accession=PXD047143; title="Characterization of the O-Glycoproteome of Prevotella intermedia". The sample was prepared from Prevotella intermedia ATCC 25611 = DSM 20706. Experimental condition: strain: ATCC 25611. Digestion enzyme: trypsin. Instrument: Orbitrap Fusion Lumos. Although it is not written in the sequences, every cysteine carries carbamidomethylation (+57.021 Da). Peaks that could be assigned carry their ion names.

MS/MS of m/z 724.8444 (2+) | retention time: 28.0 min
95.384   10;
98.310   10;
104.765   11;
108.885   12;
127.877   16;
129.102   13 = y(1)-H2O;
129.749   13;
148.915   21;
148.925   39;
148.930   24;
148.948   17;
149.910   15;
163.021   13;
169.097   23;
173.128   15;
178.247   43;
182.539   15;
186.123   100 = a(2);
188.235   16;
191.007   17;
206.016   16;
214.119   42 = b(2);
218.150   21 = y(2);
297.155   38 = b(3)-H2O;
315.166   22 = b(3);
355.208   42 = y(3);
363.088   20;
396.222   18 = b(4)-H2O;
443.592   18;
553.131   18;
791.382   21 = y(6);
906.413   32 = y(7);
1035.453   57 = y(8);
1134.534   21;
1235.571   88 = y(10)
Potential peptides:
#1 NVTVEDCYIHAK: confident, 99%
Calculated mass: 1447.6766 Da
Mass error: -1.6 ppm
Explained intensity: 54%